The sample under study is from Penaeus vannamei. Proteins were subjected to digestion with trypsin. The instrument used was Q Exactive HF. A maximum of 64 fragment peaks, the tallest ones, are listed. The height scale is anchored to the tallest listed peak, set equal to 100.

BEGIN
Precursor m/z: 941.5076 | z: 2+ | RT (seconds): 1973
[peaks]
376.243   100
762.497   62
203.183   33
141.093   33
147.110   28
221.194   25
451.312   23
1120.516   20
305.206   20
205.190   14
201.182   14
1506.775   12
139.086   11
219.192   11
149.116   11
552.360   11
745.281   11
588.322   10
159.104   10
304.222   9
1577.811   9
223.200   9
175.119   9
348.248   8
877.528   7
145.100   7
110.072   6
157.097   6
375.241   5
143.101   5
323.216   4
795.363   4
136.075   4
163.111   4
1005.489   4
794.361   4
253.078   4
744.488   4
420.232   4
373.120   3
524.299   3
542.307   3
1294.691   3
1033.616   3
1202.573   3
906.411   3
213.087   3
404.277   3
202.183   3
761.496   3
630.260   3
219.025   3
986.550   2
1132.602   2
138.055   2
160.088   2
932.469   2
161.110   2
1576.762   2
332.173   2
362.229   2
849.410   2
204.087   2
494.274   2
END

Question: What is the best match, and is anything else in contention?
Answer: (itraq8)-APDC(cam)TGVDPLTK(itraq8)
Probability correct: 0.99

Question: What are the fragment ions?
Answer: 451.312 -> y1; 552.360 -> y2; 762.497 -> y4; 877.528 -> y5; 1033.616 -> y7; 1294.691 -> y9; 1506.775 -> y11; 376.243 -> b1; 588.322 -> b3; 849.410 -> b5; 906.411 -> b6; 1005.489 -> b7; 1120.516 -> b8; 744.488 -> y4-H2O; 348.248 -> a1; 157.097 -> GV internal; 213.087 -> PD internal

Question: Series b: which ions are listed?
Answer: b1, b3, b5, b6, b7 and b8.

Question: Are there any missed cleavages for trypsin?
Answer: None were missed.

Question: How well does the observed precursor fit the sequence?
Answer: By calculation the m/z is 941.5136, which means an error of -6.4 ppm.